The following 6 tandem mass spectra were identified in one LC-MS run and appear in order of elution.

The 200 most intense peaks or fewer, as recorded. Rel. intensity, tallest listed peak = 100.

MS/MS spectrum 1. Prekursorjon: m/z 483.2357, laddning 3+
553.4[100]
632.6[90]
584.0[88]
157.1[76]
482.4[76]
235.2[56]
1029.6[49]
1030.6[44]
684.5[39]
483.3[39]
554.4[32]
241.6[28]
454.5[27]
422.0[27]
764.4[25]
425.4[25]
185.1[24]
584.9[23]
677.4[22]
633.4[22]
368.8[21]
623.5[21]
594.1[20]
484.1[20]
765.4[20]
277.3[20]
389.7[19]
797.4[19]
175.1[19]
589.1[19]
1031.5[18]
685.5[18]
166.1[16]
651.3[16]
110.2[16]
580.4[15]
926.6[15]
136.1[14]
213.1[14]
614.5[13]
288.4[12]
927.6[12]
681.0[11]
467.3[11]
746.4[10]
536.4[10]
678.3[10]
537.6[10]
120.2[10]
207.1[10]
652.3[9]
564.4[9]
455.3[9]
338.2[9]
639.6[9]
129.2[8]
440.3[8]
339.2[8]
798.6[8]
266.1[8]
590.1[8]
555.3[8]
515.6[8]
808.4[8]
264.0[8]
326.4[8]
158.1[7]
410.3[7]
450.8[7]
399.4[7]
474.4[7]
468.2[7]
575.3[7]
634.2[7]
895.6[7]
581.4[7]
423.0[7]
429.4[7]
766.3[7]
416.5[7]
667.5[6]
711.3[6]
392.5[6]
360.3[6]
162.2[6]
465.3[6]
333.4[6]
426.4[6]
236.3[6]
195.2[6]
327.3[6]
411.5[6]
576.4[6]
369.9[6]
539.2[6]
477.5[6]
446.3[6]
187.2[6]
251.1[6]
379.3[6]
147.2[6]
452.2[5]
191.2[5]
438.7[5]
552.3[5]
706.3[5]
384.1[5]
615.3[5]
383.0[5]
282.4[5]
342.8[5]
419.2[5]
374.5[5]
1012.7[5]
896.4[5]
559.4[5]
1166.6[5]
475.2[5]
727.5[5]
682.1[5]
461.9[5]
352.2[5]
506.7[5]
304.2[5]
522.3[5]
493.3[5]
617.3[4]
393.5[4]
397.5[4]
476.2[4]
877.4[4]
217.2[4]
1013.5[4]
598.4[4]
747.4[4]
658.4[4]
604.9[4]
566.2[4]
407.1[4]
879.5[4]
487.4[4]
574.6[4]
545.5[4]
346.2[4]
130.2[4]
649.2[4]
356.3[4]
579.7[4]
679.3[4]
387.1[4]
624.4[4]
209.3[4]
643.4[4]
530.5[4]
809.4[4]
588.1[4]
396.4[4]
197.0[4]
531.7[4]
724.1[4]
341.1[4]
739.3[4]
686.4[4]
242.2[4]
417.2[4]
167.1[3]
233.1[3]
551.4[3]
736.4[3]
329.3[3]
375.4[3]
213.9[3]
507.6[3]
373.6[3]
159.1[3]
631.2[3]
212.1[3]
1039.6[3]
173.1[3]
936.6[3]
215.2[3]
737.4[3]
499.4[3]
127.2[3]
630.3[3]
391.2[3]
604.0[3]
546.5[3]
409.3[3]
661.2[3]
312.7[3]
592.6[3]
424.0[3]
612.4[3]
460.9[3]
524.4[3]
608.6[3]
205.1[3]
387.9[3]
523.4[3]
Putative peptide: SPPHCELMAGHLR (fairly confident)
Peaks accounted for: 110.2 immonium H; 157.1 a2 or y1-H2O; 175.1 y1; 185.1 b2; 277.3 y5++; 288.4 y2; 422.0 y11+++; 425.4 y3; 426.4 y3 isotope; 522.3 b5; 536.4 y5-NH3; 553.4 y5; 554.4 y5 isotope; 584.0 y10++; 623.5 y11-H2O++; 632.6 y11++; 651.3 b6; 681.0 y12++; 684.5 y6; 685.5 y6 isotope; 746.4 b7-H2O; 747.4 b7-H2O isotope; 764.4 b7; 797.4 y7; 798.6 y7 isotope; 926.6 y8; 1029.6 y9; 1166.6 y10

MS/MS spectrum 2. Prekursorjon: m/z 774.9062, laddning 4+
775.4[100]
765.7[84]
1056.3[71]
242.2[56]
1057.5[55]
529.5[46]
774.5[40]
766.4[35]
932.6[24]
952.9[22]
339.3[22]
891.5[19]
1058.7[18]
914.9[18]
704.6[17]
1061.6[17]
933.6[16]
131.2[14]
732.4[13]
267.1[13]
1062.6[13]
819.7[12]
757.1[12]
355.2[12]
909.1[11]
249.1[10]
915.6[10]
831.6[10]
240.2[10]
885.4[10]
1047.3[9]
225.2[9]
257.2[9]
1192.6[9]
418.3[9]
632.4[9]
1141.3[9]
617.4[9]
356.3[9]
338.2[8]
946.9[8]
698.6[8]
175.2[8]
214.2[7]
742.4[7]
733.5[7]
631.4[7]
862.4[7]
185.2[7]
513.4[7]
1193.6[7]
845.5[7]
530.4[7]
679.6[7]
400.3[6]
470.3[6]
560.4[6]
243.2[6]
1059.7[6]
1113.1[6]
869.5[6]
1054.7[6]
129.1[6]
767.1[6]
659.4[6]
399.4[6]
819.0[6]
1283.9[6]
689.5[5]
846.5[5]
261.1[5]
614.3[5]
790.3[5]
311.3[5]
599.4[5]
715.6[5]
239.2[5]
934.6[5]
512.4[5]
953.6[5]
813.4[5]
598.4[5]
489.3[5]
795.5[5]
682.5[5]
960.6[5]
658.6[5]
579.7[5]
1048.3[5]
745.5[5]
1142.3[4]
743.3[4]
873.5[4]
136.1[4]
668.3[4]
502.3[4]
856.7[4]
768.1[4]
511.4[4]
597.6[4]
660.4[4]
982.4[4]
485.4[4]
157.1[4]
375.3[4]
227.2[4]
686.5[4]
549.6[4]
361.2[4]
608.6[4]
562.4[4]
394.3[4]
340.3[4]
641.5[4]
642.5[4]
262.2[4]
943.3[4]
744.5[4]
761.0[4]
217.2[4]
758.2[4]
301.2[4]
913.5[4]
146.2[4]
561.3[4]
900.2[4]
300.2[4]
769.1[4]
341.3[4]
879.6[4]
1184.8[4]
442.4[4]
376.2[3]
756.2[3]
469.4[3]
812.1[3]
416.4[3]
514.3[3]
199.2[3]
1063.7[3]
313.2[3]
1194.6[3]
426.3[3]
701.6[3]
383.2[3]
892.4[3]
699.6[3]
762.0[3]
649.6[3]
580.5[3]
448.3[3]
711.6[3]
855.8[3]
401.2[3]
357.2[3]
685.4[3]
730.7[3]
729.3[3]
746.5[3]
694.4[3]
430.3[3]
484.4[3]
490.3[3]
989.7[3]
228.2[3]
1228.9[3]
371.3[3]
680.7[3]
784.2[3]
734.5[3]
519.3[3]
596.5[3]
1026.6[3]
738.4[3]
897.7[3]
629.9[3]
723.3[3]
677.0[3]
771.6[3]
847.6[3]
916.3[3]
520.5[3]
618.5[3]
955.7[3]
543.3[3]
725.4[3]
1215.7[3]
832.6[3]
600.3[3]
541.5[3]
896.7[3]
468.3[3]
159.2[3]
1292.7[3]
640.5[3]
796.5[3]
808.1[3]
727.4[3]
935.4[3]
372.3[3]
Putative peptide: IQIASESSGIPERPCVLTGTPESIEQAKR (fairly confident)
Peaks accounted for: 175.2 y1; 214.2 a2; 225.2 b2-NH3; 242.2 b2; 338.2 b3-NH3; 355.2 b3; 426.3 b4; 502.3 y4; 513.4 b5; 529.5 y9++; 631.4 y5; 704.6 y19+++; 729.3 b7; 742.4 y20+++; 831.6 y7; 832.6 y7 isotope; 862.4 y24+++; 914.9 y26+++; 932.6 b18-H2O++; 1047.3 y19-H2O++; 1056.3 y19++; 1141.3 y21++; 1215.7 y11

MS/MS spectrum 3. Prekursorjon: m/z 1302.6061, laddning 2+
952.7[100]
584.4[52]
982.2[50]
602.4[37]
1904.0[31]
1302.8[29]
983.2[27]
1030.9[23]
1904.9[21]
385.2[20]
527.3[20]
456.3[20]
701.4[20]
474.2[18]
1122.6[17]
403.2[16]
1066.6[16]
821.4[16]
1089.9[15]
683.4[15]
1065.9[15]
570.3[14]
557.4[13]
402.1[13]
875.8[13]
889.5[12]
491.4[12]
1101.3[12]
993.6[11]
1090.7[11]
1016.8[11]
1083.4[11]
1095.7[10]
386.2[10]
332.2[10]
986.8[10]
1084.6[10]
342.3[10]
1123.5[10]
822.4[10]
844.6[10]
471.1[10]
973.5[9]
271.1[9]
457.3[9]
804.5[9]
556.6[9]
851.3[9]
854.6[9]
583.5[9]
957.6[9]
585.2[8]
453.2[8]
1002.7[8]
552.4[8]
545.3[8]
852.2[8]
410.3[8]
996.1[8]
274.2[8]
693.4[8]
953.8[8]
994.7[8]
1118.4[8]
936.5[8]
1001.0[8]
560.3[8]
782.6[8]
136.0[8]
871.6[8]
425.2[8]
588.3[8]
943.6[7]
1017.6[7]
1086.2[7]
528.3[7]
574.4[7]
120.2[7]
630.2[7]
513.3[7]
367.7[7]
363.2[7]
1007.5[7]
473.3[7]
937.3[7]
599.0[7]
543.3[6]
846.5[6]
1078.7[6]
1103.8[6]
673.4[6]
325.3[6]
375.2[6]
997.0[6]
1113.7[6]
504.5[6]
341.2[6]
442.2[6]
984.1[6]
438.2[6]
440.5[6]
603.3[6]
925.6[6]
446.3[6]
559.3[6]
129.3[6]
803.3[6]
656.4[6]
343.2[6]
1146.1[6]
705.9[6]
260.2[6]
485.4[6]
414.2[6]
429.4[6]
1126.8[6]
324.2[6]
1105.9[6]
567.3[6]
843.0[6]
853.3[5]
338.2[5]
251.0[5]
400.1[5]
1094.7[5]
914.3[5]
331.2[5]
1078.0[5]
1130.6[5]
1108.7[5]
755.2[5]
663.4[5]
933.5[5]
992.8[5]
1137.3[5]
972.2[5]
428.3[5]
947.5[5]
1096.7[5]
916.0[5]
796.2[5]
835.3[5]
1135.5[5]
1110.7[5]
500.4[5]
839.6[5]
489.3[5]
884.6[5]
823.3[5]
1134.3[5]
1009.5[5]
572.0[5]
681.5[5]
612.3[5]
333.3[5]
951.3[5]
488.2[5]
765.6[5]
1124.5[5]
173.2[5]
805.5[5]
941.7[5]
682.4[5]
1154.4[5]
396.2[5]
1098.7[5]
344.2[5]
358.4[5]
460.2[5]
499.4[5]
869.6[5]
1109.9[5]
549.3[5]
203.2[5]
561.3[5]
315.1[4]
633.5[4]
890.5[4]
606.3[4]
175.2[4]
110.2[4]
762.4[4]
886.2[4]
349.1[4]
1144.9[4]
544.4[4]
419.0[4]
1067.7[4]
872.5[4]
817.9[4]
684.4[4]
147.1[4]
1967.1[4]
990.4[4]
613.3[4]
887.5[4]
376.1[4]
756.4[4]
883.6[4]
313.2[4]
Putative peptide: SIMAAAGVPVVEGYHGEDQSDQCLK (fairly confident)
Peaks accounted for: 110.2 immonium H; 136.0 immonium Y; 147.1 y1; 173.2 a2; 260.2 y2; 332.2 b3; 363.2 y3; 375.2 a4; 385.2 b4-H2O; 403.2 b4; 446.3 a5; 456.3 b5-H2O; 473.3 y4-H2O; 474.2 b5; 491.4 y4; 527.3 b6-H2O; 528.3 b6-H2O isotope; 545.3 b6; 574.4 a7; 584.4 b7-H2O; 585.2 b7-H2O isotope; 602.4 b7; 603.3 b7 isotope; 606.3 y5; 683.4 b8-H2O; 693.4 y6; 701.4 b8; 804.5 y7-NH3; 805.5 y7-NH3 isotope; 821.4 y7; 822.4 y7 isotope; 854.6 y15++; 869.6 a10; 936.5 y8; 952.7 y17++; 1030.9 y19++; 1122.6 y10; 1123.5 y10 isotope; 1904.0 y17; 1904.9 y17 isotope

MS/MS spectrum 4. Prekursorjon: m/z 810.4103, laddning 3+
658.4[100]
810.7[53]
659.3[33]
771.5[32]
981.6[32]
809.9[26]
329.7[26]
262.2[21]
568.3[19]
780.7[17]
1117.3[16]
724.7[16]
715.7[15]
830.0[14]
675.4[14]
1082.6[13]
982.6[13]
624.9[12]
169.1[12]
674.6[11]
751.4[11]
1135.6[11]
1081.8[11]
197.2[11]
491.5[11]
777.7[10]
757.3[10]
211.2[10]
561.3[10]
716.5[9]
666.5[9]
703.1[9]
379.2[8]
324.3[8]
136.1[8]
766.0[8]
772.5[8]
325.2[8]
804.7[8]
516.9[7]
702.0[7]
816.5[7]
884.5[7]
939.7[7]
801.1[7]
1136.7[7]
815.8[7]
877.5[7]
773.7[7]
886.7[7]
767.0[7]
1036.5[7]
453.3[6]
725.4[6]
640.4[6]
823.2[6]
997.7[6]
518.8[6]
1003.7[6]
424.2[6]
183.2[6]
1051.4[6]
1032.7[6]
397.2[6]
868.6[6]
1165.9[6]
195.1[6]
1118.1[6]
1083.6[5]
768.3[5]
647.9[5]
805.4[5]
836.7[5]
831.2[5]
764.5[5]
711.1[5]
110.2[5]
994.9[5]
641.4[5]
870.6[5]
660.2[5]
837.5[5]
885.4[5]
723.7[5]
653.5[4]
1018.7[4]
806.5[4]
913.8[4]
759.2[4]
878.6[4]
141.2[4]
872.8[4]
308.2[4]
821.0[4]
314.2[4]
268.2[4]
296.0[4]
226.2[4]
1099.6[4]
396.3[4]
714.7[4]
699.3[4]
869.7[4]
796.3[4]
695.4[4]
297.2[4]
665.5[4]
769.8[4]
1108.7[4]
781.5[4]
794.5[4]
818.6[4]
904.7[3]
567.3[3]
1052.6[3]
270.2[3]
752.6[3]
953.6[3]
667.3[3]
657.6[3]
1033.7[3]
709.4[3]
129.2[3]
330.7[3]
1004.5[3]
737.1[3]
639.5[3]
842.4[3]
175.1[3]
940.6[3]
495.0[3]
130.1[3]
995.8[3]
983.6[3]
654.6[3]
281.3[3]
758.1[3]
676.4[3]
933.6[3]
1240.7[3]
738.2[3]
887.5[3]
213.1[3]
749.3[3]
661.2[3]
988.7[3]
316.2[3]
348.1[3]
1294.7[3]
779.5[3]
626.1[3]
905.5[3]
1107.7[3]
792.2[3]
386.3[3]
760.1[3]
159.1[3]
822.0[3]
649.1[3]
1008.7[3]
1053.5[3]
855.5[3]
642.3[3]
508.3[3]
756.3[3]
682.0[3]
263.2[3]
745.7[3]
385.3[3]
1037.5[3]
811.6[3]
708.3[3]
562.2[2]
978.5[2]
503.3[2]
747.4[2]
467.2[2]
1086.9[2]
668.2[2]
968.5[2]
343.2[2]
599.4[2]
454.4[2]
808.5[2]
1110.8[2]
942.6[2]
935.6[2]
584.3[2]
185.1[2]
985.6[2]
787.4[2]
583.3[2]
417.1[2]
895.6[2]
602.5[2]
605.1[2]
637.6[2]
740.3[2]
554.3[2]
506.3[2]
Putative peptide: VPAGVQELTHCPDTPLLPPSDSR (fairly confident)
Peaks accounted for: 169.1 a2; 175.1 y1; 197.2 b2; 262.2 y2; 268.2 b3; 329.7 y6++; 491.5 y9++; 561.3 y5; 562.2 y5 isotope; 568.3 b11++; 658.4 y6; 659.3 y6 isotope; 674.6 b13++; 724.7 b14++; 771.5 y7; 772.5 y7 isotope; 777.7 y22+++; 794.5 b8; 830.0 b16++; 884.5 y8; 885.4 y8 isotope; 895.6 b9; 981.6 y9; 982.6 y9 isotope; 1081.8 y20++; 1082.6 y10; 1083.6 y10 isotope; 1117.3 y21++; 1135.6 b11; 1136.7 b11 isotope; 1294.7 y12

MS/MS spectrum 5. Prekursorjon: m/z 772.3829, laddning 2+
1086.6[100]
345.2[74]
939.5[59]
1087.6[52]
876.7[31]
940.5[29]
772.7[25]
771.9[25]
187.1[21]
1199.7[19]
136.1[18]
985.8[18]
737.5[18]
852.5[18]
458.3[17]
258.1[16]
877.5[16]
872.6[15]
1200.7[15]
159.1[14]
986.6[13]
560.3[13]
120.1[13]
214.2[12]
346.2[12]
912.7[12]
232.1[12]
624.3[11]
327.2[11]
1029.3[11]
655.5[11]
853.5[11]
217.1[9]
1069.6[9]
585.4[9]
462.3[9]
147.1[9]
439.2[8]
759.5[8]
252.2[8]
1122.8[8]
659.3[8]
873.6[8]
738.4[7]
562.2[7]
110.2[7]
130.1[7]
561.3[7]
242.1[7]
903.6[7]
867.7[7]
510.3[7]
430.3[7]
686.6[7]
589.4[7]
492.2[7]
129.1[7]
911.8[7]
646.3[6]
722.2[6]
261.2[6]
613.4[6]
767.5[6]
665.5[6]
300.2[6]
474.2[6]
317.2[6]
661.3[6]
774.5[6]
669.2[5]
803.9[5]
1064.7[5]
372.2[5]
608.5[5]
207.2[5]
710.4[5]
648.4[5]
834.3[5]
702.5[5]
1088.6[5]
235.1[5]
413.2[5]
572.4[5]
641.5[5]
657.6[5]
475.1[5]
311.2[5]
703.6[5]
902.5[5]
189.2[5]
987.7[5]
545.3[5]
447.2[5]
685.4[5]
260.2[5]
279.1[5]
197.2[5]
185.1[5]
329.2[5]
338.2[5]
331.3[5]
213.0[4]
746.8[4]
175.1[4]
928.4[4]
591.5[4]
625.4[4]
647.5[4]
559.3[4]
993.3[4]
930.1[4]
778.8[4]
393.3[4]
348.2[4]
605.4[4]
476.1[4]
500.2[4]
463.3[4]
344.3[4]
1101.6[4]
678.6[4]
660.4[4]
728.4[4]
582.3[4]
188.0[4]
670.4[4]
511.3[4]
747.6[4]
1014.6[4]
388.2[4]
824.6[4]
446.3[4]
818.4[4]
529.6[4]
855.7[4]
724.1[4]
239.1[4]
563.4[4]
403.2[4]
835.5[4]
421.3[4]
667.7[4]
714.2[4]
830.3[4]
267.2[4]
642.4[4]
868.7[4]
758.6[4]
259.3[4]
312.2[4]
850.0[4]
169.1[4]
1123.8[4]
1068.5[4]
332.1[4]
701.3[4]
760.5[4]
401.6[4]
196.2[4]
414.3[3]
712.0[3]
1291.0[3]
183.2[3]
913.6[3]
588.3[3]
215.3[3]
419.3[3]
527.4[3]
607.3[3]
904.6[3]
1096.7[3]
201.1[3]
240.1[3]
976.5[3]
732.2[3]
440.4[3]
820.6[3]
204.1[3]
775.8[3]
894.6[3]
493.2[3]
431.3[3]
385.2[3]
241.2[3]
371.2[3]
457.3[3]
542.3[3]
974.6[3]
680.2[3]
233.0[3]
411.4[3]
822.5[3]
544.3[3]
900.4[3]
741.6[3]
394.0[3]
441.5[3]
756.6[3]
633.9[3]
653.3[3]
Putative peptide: LCQIFSDLNATYR (fairly confident)
Peaks accounted for: 120.1 immonium F; 136.1 immonium Y; 189.2 a2; 217.1 b2; 317.2 a3; 327.2 b3-H2O; 338.2 y2; 345.2 b3; 421.3 y3-H2O; 430.3 a4; 439.2 y3; 458.3 b4; 510.3 y4; 605.4 b5; 624.3 y5; 625.4 y5 isotope; 655.5 y11-H2O++; 737.5 y6; 738.4 y6 isotope; 852.5 y7; 853.5 y7 isotope; 902.5 b8-H2O; 939.5 y8; 940.5 y8 isotope; 1069.6 y9-NH3; 1086.6 y9; 1087.6 y9 isotope; 1199.7 y10; 1200.7 y10 isotope

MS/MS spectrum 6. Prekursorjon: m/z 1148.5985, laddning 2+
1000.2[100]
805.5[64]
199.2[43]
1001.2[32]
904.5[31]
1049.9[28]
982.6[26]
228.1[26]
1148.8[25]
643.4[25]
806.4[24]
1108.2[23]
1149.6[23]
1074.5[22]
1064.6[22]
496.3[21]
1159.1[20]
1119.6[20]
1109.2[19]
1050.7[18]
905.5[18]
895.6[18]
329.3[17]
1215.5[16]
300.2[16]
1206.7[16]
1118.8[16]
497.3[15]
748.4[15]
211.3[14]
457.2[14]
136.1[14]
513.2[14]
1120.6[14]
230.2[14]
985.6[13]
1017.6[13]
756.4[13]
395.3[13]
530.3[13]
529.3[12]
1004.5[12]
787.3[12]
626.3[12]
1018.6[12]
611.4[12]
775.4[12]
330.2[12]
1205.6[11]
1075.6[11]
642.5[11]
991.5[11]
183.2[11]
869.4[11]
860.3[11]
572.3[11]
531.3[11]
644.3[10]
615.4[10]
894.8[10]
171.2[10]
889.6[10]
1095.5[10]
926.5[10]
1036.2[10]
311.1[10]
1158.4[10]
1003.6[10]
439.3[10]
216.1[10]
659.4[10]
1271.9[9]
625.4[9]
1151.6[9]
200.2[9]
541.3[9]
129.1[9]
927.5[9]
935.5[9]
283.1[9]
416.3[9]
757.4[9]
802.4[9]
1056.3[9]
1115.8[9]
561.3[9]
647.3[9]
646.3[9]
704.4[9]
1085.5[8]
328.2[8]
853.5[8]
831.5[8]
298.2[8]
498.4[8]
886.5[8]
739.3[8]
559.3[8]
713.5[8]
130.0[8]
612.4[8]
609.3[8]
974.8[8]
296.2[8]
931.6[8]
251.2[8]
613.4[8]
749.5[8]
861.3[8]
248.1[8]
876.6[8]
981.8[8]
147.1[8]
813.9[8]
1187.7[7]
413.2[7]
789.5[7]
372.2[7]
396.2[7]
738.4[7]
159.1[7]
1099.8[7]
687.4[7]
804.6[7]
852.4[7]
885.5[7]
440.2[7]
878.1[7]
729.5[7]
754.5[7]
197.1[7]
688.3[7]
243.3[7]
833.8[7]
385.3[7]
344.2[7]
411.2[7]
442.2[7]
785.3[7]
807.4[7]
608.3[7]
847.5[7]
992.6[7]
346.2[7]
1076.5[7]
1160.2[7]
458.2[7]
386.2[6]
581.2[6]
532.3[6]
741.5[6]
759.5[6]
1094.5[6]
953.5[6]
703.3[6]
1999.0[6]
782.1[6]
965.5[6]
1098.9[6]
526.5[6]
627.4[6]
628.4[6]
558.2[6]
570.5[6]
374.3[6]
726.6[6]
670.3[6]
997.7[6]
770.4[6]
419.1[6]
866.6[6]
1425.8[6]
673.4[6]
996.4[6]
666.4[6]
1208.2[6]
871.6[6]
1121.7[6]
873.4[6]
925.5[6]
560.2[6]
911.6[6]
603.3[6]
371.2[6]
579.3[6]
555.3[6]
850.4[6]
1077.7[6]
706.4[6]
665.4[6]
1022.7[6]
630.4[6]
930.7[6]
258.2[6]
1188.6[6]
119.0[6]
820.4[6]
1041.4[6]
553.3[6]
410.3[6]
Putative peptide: VVVPIYCTSFLAVEEDKQQK (fairly confident)
Peaks accounted for: 129.1 y1-H2O; 136.1 immonium Y; 147.1 y1; 171.2 a2; 199.2 b2; 258.2 y2-NH3; 298.2 b3; 385.3 y3-H2O; 395.3 b4; 643.4 a6; 646.3 y5; 756.4 b7-H2O; 775.4 y6; 847.5 a8; 904.5 y7; 905.5 y7 isotope; 985.6 y8-H2O; 1000.2 y17++; 1003.6 y8; 1074.5 y9; 1075.6 y9 isotope; 1187.7 y10; 1188.6 y10 isotope; 1999.0 y17

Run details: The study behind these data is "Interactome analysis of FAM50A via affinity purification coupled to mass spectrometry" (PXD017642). The sample was sourced from Homo sapiens. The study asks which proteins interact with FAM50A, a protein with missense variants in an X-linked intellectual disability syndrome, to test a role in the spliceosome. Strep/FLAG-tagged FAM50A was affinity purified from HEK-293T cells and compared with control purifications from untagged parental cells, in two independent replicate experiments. The sample: strain: HEK-293T/17; material: cells, whole-cell extract; extract: streptavidin affinity purification, on-bead tryptic digest. Enzymatic digestion was performed using trypsin. The spectra come from Orbitrap Fusion, and fragmentation was by HCD. Expect fragment mass errors of up to 0.5 m/z.